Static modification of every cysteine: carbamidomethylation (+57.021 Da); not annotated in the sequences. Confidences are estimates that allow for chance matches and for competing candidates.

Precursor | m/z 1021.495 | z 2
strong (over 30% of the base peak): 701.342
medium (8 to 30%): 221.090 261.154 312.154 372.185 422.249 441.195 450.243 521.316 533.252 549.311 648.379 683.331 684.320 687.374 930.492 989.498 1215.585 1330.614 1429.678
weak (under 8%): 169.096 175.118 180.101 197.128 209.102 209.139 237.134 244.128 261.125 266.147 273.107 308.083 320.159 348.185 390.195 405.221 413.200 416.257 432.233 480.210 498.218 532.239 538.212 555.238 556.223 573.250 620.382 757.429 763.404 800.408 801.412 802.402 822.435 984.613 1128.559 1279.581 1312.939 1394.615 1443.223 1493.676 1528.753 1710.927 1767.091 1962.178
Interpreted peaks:
y1 +R: 175.118
y3 +QI: 416.257
y6 +AAE: 687.374
y7 +D: 802.402
y8 +K: 930.492
y11 +SM[+15.9949]D: 1279.581
y12 +N[+0.9840]: 1394.615
y13 +V: 1493.676
b5: 450.243
b6 +V: 549.311
b7 +V: 648.379
b8 +N[+0.9840]: 763.404
y10-CH4SO: 1128.559
y11-CH4SO: 1215.585
y12-CH4SO: 1330.614
y13-CH4SO: 1429.678
y14-CH4SO: 1528.753
b5-H2O: 432.233
a5: 422.249
a6: 521.316
a7: 620.382
parent-CH4SO++: 989.498
Sequences that fit:
1. LGAAHVVN[+0.9840]SM[+15.9949]DKDAAEQIR [0.99]
Mods: deamidation on N8 and oxidation on M10; Molecular formula: C84H140N26O31S; Matched intensity: 44%; Bonds covered: 9 of 18; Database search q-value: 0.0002; Protein match: alcohol dehydrogenase (Fjoh_4167, A5FC99); Protein positions: 211-229; Organism: Flavobacterium johnsoniae; Measured neutral mass: 2040.975 Da; Order not shown by the fragments: L1-H5, S9-D11, A14-E16, Q17-I18

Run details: The sample derives from Flavobacterium johnsoniae UW101. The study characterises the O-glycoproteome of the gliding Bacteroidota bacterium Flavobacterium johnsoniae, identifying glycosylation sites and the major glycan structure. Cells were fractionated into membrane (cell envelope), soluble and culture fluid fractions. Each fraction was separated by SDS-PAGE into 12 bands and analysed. Sample details: strain: UW101; material: soluble fraction; extract: SDS-PAGE gel bands, trypsin digest. Cleaved with trypsin. Spectra were acquired on Orbitrap Fusion Lumos.